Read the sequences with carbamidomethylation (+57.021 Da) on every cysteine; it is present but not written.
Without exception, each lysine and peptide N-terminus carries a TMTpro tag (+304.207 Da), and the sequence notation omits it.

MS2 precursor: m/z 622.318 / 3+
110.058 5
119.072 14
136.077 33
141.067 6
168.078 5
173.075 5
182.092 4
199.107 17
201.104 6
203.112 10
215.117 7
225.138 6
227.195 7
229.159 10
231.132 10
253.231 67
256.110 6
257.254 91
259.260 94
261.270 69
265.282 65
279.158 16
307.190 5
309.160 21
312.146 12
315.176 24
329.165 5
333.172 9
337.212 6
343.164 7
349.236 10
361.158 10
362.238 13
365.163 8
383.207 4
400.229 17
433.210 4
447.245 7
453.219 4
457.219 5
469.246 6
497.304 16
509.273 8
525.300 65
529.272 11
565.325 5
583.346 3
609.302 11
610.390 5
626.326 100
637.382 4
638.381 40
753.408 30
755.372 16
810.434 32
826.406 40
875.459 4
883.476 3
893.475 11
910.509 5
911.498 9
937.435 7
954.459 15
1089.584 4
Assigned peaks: 400.229 = y4; 529.272 = y5 +E; 626.326 = y6 +P; 755.372 = y7 +E; 826.406 = y8 +A; 954.459 = y9 +Q; 362.238 = b1 +G; 525.300 = b2 +Y; 638.381 = b3 +L; 753.408 = b4 +D; 810.434 = b5 +G; 383.207 = y4-17; 609.302 = y6-17; 937.435 = y9-17; 893.475 = b6-18; 497.304 = a2; 610.390 = a3; 136.077 = imm(Y)
Peptide matches:
- GYLDGTQAEPEAGPR | almost certain
Modified residues: only the fixed ones; Calculated mass: 1863.9287 Da; Matched intensity: 40%; Backbone bonds with an ion: 11 of 14

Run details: Derived from Cricetulus griseus. Recorded for this sample: run type: fraction series; strain: CHO-K1 GS; material: cells; extract: tryptic peptides, high pH reversed-phase fraction; fraction: fraction 1. Proteins were subjected to digestion with trypsin. MS used: timsTOF Pro.